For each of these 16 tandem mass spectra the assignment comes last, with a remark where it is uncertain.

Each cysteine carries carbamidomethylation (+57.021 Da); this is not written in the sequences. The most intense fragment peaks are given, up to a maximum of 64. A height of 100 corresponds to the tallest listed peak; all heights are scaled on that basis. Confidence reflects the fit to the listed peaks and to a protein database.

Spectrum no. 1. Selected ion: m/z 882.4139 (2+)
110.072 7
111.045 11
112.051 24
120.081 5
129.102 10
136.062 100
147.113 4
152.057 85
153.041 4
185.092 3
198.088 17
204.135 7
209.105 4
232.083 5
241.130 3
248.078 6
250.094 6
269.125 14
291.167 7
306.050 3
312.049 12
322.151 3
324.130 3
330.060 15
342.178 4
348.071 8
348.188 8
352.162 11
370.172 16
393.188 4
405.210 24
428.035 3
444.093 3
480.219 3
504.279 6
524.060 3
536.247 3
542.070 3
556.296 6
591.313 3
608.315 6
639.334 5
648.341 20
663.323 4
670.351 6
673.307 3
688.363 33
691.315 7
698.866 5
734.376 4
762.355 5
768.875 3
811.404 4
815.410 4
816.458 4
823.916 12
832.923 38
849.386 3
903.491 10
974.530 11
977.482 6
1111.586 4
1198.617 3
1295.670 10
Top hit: T[+79.9663]GGATPSHASKPSVGGSGK with an M+1 precursor, confident, 98%
Modifications: phosphorylation on T1 | Formula: C69H116N23O29P | Matched intensity: 48% | Cleavages seen: 16 of 18
Peak assignments:
110.072,Imm-H
129.102,y1-H2O
147.113,y1
185.092,int PS
198.088,b3-H3PO4
204.135,y2
209.105,int HA
269.125,b4-H3PO4
291.167,y3
322.151,int PSH
348.188,y4
370.172,b5-H3PO4
393.188,int PSHA
405.210,y5
480.219,int PSHAS
504.279,y6
556.296,y12²⁺
591.313,y7
608.315,int PSHASK
639.334,y14-H2O²⁺
648.341,y14²⁺
670.351,y8-H2O
688.363,y8
691.315,b8-H3PO4
698.866,y15²⁺
734.376,y16²⁺
762.355,b9-H3PO4
816.458,y9
832.923,p-H3PO4²⁺
849.386,b10-H3PO4
903.491,y10
974.530,y11
977.482,b11-H3PO4
1111.586,y12
1198.617,y13
1295.670,y14

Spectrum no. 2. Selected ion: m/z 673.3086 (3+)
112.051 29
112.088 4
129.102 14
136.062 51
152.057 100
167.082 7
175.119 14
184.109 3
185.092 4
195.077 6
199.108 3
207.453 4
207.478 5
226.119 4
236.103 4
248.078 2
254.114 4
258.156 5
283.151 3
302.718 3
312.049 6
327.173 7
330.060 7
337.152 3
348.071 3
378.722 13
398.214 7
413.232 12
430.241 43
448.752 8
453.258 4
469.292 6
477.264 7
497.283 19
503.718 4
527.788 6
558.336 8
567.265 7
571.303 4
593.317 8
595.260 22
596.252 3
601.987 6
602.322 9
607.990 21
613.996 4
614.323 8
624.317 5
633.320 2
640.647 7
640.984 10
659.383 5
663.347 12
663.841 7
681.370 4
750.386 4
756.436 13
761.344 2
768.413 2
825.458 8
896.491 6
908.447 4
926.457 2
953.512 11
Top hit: RTS[+79.9663]AVPSSTGAS[+79.9663]PTKPSAR, probable, 90% / RT[+79.9663]SAVPSSTGAS[+79.9663]PTKPSAR, unlikely, 5%
The peaks do not settle the modification site.
Modifications: phosphorylation on S3 and phosphorylation on S12 | Formula: C76H134N26O34P2 | Matched intensity: 42% | Cleavages seen: 7 of 18
Peak assignments (best match):
112.088,Imm-R-NH3
175.119,y1
258.156,b2
378.722,y7²⁺
398.214,b4-H3PO4
413.232,y8-H3PO4²⁺
430.241,y4
448.752,y9-H3PO4²⁺
477.264,y10-H3PO4²⁺
497.283,b5-H3PO4
503.718,b10-H2O²⁺
527.788,y11-H3PO4²⁺
558.336,y5
567.265,a5
571.303,y12-H3PO4²⁺
595.260,b5
640.647,p-H3PO4³⁺
640.984,p-H3PO4³⁺ iso1
659.383,y6
663.347,y14-H3PO4²⁺
663.841,y14-H3PO4²⁺ iso1
681.370,b7-H3PO4
756.436,y7
825.458,y8-H3PO4
896.491,y9-H3PO4
953.512,y10-H3PO4

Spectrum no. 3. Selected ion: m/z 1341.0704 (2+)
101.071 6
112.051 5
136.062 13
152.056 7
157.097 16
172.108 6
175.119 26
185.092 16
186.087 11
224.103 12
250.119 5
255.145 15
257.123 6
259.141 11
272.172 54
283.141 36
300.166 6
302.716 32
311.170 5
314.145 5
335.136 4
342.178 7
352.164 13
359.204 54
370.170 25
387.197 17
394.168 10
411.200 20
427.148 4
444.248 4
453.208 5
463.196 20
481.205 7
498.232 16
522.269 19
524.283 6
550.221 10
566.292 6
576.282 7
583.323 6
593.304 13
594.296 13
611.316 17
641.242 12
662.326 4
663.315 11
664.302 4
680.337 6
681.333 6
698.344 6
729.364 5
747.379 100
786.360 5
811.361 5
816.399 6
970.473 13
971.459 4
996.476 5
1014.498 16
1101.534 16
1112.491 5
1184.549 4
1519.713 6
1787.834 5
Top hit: unassigned

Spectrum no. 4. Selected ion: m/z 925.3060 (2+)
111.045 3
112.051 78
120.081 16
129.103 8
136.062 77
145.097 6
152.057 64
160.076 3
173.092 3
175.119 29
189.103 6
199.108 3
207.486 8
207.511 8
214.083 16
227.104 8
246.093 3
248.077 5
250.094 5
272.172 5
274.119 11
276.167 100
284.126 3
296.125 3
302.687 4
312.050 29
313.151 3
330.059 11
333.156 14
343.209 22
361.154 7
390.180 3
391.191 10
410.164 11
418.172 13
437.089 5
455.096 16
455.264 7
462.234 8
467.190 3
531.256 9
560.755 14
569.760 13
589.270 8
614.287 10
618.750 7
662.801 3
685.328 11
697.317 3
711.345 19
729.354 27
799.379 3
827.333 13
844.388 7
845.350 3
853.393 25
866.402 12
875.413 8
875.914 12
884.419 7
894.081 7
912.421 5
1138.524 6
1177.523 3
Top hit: SGS[+79.9663]FGPES[+79.9663]NPTS[+79.9663]ADTR, possible, 60% / S[+79.9663]GSFGPES[+79.9663]NPTS[+79.9663]ADTR, unlikely, 30%
The peaks do not settle the modification site.
Peak assignments (best match):
120.081,Imm-F
175.119,y1
214.083,b3-H3PO4
276.167,y2
284.126,int GPE
313.151,int NPT
361.154,b4-H3PO4
391.191,y3
418.172,b5-H3PO4
462.234,y4
531.256,y5-H3PO4
618.750,y11-H3PO4²⁺
729.354,y7-H3PO4
827.333,y7

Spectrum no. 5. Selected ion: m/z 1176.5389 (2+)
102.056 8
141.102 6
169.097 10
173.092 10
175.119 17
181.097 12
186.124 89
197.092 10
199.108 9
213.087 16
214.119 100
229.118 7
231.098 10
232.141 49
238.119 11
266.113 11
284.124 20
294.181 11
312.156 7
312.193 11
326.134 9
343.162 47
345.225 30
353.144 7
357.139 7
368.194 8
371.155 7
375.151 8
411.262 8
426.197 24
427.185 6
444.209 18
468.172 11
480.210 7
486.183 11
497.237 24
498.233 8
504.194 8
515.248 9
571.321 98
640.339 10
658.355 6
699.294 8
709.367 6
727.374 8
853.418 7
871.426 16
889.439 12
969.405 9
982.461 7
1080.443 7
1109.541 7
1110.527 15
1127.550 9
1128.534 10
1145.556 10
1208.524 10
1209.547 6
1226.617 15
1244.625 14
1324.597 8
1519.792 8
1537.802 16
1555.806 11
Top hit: NVETASDPTIVQQGSSS[+79.9663]PELGR, possible, 60% / NVETASDPTIVQQGSS[+79.9663]SPELGR, unlikely, 25% / NVETASDPTIVQQGS[+79.9663]SSPELGR, unlikely, 5% / NVETAS[+79.9663]DPTIVQQGSSSPELGR, unlikely, 5%
The peaks do not settle the modification site.
Peak assignments (best match):
102.056,Imm-E
173.092,int TA
175.119,y1
181.097,int PT-H2O
186.124,a2
197.092,b2-NH3
199.108,int PT
213.087,int DP
214.119,b2
229.118,int VE
231.098,int ET
232.141,y2
294.181,int PTI-H2O
312.193,int PTI
326.134,b3-NH3
343.162,b3
345.225,y3
371.155,int ASDP
375.151,int TASD
411.262,int PTIV
426.197,b4-H2O
427.185,b4-NH3
444.209,b4
497.237,b5-H2O
498.233,b5-H2O iso1
515.248,b5
571.321,y5
640.339,y6-H3PO4
699.294,b7-H2O
727.374,y7-H3PO4
871.426,y9-H3PO4
969.405,y9
1080.443,y10-NH3
1109.541,b11-H2O
1110.527,b11-NH3
1127.550,b11
1226.617,y12-H3PO4
1324.597,y12
1537.802,y15-H3PO4

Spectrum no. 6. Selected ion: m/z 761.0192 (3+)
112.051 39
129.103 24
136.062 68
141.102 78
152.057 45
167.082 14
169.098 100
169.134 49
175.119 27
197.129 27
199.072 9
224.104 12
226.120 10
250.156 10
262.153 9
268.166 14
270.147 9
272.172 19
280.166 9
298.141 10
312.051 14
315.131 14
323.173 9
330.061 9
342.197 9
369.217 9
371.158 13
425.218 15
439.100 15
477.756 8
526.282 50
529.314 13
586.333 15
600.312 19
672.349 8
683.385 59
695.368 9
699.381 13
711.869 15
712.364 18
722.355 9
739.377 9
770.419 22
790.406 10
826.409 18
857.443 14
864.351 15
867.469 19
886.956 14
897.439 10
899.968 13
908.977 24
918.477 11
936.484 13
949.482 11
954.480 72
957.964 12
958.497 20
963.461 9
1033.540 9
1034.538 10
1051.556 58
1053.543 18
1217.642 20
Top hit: no confident match

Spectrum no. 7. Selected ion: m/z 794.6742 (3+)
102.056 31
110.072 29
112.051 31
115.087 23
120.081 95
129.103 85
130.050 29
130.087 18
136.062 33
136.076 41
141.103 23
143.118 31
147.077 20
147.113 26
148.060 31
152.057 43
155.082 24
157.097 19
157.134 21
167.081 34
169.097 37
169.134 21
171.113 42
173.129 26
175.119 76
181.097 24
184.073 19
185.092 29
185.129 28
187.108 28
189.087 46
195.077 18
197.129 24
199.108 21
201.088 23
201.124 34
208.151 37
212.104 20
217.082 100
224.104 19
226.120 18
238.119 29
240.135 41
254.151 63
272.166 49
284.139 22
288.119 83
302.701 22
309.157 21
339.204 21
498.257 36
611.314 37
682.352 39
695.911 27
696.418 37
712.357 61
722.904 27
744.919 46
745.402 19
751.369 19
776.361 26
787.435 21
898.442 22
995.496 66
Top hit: none found

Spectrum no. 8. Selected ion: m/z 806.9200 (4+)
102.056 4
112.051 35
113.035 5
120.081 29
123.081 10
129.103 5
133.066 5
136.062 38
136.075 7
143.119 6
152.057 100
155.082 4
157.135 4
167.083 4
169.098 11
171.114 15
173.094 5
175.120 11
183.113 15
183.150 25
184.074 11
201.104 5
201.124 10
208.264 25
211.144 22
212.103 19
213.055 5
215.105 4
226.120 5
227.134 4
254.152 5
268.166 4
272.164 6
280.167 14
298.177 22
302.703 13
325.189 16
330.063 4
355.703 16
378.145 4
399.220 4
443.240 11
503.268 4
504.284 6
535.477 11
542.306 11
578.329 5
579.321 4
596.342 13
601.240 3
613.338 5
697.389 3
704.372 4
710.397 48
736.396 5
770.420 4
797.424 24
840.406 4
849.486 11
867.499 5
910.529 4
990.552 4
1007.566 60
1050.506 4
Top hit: no peptide assigned

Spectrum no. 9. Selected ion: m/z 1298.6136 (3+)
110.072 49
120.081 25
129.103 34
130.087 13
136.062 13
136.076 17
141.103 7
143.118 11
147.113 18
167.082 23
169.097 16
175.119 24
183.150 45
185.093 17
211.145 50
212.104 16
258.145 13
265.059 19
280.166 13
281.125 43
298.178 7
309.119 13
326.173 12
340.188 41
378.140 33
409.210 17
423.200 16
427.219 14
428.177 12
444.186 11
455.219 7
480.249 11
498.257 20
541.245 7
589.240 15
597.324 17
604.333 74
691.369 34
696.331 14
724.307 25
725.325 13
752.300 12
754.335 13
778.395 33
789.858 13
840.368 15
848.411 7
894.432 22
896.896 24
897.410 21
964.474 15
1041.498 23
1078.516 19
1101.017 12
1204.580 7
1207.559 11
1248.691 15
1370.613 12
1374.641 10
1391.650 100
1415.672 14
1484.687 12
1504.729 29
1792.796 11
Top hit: no reliable match

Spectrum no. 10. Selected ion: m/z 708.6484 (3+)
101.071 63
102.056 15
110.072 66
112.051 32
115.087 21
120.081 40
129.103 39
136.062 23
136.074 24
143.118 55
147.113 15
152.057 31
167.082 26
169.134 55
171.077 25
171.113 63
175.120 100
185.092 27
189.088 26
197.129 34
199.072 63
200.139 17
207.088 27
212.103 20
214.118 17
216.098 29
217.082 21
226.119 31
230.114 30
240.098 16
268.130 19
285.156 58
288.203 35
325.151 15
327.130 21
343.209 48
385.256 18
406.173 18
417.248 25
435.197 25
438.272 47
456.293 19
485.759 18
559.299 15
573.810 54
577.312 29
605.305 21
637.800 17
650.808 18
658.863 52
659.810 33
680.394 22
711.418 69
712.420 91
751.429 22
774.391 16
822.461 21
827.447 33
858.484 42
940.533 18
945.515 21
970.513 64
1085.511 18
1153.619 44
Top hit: unassigned

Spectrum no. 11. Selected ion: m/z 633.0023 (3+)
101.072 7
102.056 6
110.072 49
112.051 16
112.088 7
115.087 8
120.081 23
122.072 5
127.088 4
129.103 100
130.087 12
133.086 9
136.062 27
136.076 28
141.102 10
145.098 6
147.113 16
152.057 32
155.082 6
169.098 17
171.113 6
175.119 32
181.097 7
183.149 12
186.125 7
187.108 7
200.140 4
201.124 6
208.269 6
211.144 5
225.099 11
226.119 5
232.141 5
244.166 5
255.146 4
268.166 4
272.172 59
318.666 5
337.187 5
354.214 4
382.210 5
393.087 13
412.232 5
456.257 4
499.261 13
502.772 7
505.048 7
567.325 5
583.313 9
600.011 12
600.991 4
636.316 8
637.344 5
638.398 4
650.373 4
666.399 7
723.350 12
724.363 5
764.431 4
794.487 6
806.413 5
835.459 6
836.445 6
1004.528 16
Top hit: no confident match

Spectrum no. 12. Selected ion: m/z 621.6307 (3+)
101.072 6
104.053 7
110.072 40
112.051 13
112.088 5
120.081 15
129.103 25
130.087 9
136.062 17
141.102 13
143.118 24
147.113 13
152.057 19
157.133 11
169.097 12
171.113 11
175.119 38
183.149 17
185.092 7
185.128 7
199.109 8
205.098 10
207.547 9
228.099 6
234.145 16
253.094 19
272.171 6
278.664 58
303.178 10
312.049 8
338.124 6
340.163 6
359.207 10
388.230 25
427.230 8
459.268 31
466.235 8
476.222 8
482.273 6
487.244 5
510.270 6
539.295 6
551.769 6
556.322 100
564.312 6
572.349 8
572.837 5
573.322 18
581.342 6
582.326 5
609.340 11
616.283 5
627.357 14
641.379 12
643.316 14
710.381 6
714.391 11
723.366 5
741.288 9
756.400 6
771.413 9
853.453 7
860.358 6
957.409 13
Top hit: unassigned

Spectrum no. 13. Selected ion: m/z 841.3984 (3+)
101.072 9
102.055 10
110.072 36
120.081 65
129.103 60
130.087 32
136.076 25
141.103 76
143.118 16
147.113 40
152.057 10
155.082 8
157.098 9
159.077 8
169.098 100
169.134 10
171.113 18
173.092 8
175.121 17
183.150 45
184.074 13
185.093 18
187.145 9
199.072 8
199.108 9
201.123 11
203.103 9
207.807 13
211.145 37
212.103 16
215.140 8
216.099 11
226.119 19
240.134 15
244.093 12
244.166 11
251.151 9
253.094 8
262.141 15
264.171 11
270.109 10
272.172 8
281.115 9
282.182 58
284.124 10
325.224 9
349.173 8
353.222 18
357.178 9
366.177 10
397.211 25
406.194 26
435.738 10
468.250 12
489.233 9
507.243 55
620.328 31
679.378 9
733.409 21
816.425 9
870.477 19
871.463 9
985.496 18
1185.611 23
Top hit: unknown

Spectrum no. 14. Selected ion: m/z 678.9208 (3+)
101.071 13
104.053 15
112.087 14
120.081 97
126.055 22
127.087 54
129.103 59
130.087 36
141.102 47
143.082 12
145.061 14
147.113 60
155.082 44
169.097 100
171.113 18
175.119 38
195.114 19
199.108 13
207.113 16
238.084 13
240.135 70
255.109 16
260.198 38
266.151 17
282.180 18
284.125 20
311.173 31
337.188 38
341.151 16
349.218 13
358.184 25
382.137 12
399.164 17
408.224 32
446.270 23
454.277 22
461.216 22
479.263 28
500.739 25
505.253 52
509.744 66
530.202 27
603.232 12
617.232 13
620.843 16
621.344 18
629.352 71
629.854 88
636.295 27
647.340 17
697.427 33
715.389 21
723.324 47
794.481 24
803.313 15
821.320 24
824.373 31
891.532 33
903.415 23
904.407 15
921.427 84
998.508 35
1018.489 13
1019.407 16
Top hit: SGS[+79.9663]QGMSFGPPTSMFNS[+79.9663]R, possible, 60% / S[+79.9663]GSQGMSFGPPTSMFNS[+79.9663]R, unlikely, 20% / SGSQGMS[+79.9663]FGPPTSMFNS[+79.9663]R, unlikely, 20%
The peaks do not settle the modification site.
Peak assignments (best match):
101.071,Imm-Q
104.053,Imm-M
112.087,Imm-R-NH3
120.081,Imm-F
145.061,b2
175.119,y1
358.184,y3-H3PO4
399.164,b5-H3PO4
461.216,y8-H3PO4²⁺
505.253,y4-H3PO4
509.744,y9-H3PO4²⁺
530.202,b6-H3PO4
603.232,y4
617.232,b7-H3PO4
636.295,y5-H3PO4
723.324,y6-H3PO4
803.313,y6-H2O
821.320,y6
824.373,y7-H3PO4
921.427,y8-H3PO4
1018.489,y9-H3PO4
1019.407,y8

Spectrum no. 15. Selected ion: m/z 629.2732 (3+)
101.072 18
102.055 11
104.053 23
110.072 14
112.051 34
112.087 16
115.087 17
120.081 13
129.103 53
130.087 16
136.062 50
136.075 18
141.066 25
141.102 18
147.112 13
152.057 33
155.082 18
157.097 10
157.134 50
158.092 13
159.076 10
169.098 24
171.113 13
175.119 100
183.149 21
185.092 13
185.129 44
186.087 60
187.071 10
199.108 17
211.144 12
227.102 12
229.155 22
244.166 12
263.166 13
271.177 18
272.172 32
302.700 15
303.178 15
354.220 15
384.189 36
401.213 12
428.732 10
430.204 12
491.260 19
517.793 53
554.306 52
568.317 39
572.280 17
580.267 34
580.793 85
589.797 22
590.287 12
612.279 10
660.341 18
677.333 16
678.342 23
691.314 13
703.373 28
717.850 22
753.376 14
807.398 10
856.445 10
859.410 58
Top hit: no peptide assigned

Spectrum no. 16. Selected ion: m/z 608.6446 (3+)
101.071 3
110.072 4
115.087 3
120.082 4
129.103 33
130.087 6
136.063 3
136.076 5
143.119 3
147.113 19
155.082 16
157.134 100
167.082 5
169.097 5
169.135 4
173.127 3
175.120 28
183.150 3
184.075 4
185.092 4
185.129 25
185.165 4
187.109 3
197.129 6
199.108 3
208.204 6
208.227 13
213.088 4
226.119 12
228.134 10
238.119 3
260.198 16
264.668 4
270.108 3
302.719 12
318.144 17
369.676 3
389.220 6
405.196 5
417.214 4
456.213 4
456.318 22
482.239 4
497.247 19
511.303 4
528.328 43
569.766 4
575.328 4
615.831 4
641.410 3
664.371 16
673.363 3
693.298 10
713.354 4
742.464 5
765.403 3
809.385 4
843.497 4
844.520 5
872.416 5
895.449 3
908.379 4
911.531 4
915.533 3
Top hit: unidentified

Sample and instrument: The sample under study is from Neurospora crassa. Tandem mass spectra were obtained on Q Exactive.